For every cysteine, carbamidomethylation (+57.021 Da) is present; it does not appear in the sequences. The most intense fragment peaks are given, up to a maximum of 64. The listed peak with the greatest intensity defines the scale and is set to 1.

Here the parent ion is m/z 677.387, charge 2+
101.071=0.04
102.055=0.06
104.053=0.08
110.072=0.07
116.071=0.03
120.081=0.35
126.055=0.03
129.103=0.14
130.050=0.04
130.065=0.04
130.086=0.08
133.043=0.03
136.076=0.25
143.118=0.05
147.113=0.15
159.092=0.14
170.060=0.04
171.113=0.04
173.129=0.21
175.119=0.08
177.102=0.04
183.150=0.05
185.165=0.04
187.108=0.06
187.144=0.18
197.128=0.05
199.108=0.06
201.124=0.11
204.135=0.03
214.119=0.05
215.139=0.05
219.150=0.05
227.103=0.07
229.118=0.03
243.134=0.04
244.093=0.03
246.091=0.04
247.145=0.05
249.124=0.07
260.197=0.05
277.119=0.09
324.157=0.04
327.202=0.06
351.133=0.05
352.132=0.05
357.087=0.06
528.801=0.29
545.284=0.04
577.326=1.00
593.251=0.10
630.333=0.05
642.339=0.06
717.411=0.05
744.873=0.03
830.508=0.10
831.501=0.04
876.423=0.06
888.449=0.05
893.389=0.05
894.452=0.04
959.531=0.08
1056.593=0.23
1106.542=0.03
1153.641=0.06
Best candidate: SLPPEIGELTGLK
Match probability: 0.99
Modifications: none
Molecular formula: C61H104N14O20
Monoisotopic mass: 1352.7551 Da
Intensity explained: 55%
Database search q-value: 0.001
Order not fixed by the main ion series: S1-L2, G7-G11
Peak identities:
101.071=0.04 "unknown"
102.055=0.06 "imm. E"
104.053=0.08 "unknown"
110.072=0.07 "unknown"
116.071=0.03 "unknown"
120.081=0.35 "unknown"
126.055=0.03 "unknown"
129.103=0.14 "y1-18"
130.050=0.04 "unknown"
130.065=0.04 "unknown"
130.086=0.08 "y1-17"
133.043=0.03 "unknown"
136.076=0.25 "unknown"
143.118=0.05 "int IG-28"
147.113=0.15 "y1"
159.092=0.14 "unknown"
170.060=0.04 "unknown"
171.113=0.04 "int IG"
173.129=0.21 "a2"
175.119=0.08 "unknown"
177.102=0.04 "unknown"
183.150=0.05 "unknown"
185.165=0.04 "unknown"
187.108=0.06 "unknown"
187.144=0.18 "int LT-28"
197.128=0.05 "int LT-18"
199.108=0.06 "int PE-28"
201.124=0.11 "b2"
204.135=0.03 "unknown"
214.119=0.05 "unknown"
215.139=0.05 "int LT"
219.150=0.05 "unknown"
227.103=0.07 "int PE"
229.118=0.03 "unknown"
243.134=0.04 "int EI"
244.093=0.03 "unknown"
246.091=0.04 "unknown"
247.145=0.05 "unknown"
249.124=0.07 "unknown"
260.197=0.05 "y2"
277.119=0.09 "unknown"
324.157=0.04 "int PPE"
327.202=0.06 "unknown"
351.133=0.05 "unknown"
352.132=0.05 "unknown"
357.087=0.06 "unknown"
528.801=0.29 "y10(2+)"
545.284=0.04 "unknown"
577.326=1.00 "y11(2+)"
593.251=0.10 "unknown"
630.333=0.05 "unknown"
642.339=0.06 "unknown"
717.411=0.05 "y7"
744.873=0.03 "unknown"
830.508=0.10 "y8"
831.501=0.04 "unknown"
876.423=0.06 "unknown"
888.449=0.05 "unknown"
893.389=0.05 "unknown"
894.452=0.04 "unknown"
959.531=0.08 "y9"
1056.593=0.23 "y10"
1106.542=0.03 "unknown"
1153.641=0.06 "y11"

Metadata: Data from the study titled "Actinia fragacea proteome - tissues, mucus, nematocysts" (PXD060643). The sample material stems from Actinia fragacea. The sample: extract: SDT buffer protein extract, trypsin digest. Proteolysis was carried out with trypsin. Spectra were acquired by HCD fragmentation; the instrument was Q Exactive HF.